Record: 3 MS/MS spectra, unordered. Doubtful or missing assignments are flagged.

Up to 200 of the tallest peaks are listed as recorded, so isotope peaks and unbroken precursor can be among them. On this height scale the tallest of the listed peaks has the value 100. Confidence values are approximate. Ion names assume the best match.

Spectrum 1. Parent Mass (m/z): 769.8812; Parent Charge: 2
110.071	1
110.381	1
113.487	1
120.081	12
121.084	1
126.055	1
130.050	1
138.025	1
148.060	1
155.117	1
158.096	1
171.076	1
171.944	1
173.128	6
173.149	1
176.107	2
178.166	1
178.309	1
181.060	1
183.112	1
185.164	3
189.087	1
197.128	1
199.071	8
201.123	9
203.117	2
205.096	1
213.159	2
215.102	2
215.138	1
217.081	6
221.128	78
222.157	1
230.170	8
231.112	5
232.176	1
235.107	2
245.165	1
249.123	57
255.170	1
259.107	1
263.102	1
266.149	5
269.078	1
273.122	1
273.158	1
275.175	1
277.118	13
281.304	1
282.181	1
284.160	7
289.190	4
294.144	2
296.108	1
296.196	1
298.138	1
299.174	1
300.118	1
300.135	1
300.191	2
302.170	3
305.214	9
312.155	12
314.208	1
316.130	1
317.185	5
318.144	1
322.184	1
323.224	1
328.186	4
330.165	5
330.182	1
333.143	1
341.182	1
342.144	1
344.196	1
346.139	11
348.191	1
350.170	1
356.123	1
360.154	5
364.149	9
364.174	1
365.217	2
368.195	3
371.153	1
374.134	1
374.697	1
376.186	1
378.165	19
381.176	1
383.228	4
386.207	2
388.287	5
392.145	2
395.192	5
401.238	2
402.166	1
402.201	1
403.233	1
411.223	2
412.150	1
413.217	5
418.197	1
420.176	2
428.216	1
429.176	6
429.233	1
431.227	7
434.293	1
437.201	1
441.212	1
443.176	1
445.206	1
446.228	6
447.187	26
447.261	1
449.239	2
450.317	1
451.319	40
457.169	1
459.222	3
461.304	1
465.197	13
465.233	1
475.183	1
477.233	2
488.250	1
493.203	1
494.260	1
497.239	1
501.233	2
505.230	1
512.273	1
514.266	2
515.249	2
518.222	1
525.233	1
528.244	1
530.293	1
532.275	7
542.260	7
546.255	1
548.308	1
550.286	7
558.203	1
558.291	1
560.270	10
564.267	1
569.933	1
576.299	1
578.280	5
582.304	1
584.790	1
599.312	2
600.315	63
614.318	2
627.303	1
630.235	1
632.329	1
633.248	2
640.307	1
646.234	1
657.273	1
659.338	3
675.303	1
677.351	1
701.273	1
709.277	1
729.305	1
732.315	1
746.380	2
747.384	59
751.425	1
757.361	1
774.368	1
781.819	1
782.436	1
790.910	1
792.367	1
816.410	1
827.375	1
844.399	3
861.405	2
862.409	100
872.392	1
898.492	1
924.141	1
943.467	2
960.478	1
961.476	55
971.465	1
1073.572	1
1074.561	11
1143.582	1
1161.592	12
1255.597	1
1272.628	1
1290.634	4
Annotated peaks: 451.319 (y1); 600.315 (y2); 747.384 (y3); 862.409 (y4); 961.476 (y5); 1074.561 (y6); 1161.592 (y7); 1290.634 (y8); 249.123 (b2); 378.165 (b3); 465.197 (b4); 578.280 (b5); 677.351 (b6); 434.293 (y1-17); 582.304 (y2-18); 844.399 (y4-18); 943.467 (y5-18); 1143.582 (y7-18); 1272.628 (y8-18); 231.112 (b2-18); 360.154 (b3-18); 447.187 (b4-18); 560.270 (b5-18); 659.338 (b6-18); 774.368 (b7-18); 221.128 (a2); 350.170 (a3); 437.201 (a4); 550.286 (a5); 173.128 (int. SL-28); 183.112 (int. SL-18); 185.164 (int. LV-28); 189.087 (int. ES-28); 199.071 (int. ES-18); 201.123 (int. SL); 213.159 (int. LV); 215.102 (int. VD); 217.081 (int. ES); 235.107 (int. DF-28); 259.107 (int. FE-18); 263.102 (int. DF); 277.118 (int. FE); 282.181 (int. SLV-18); 300.191 (int. SLV); 312.155 (int. ESL-18); 328.186 (int. LVD); 330.165 (int. ESL); 346.139 (int. FES-18); 364.149 (int. FES); 429.233 (int. ESLV); 477.233 (int. FESL); 120.081 (immonium F); 305.214 (cleaved tag); 121.084 (immonium F isotope)
Ranked matches:
1. TFESLVDFC[+45.9877]K[+304.2071] (high, 90%)
Neutral mass: 1537.748 Da

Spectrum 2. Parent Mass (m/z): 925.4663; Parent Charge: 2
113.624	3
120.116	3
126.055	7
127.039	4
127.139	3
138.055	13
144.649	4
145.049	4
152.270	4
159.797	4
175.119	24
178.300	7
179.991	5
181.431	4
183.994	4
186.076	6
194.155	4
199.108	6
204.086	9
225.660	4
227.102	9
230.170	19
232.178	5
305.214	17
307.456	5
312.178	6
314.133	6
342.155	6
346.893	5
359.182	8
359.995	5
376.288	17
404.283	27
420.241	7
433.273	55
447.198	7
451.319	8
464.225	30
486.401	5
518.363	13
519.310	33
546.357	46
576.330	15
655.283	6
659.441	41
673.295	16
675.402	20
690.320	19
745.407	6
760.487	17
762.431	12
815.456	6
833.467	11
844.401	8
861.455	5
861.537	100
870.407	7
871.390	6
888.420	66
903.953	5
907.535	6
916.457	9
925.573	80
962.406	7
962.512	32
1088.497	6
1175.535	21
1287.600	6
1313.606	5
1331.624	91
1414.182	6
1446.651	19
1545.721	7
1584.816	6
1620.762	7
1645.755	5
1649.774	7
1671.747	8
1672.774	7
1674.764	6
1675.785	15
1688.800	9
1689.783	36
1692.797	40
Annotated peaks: 175.119 (y1); 464.225 (y3); 690.320 (y5); 888.420 (y7); 1088.497 (y9); 1175.535 (y10); 1331.624 (y12); 1446.651 (y13); 404.283 (b1); 519.310 (b2); 576.330 (b3); 675.402 (b4); 762.431 (b5); 833.467 (b6); 962.512 (b7); 359.182 (y2-18); 447.198 (y3-17); 673.295 (y5-17); 870.407 (y7-18); 871.390 (y7-17); 1313.606 (y12-18); 815.456 (b6-18); 376.288 (a1); 916.457 (precursor-18(2+)); 199.108 (int. PT); 227.102 (int. EP); 314.133 (int. PES); 305.214 (cleaved tag); 127.139 (reporter)
Ranked matches:
1. [+304.2071]-VDGVSAEPTPESW[+15.9949]R (moderate, 75%)
Neutral mass: 1848.918 Da

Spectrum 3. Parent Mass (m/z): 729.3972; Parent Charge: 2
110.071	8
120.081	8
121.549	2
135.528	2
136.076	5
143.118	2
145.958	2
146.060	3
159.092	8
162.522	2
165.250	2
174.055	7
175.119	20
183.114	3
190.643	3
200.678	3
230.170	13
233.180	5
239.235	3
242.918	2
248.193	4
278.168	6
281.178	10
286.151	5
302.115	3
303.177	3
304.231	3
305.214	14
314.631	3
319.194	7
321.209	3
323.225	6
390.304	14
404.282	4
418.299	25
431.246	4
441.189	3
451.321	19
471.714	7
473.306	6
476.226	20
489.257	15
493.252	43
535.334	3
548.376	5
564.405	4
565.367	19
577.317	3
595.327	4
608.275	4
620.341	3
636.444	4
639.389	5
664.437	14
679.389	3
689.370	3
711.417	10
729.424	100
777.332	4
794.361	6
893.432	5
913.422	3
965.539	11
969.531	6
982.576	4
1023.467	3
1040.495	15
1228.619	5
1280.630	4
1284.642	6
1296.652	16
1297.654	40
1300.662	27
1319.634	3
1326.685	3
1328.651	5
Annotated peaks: 175.119 (y1); 303.177 (y2); 493.252 (y3); 608.275 (y4); 794.361 (y5); 893.432 (y6); 1040.495 (y7); 418.299 (b1); 565.367 (b2); 664.437 (b3); 965.539 (b5); 286.151 (y2-17); 476.226 (y3-17); 777.332 (y5-17); 1023.467 (y7-17); 390.304 (a1); 636.444 (a3); 120.081 (immonium F); 159.092 (immonium W); 305.214 (cleaved tag)
Ranked matches:
1. [+304.2071]-IFVWDW[+3.9949]QR (high, 90%)
Mods: a TMTpro tag on the N-terminus and oxidation to kynurenine on W6; Explained intensity: 36%; Neutral mass: 1456.780 Da

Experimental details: The sample was sourced from Mus musculus. Proteins were proteolysed with trypsin. Recorded on Orbitrap Fusion Lumos.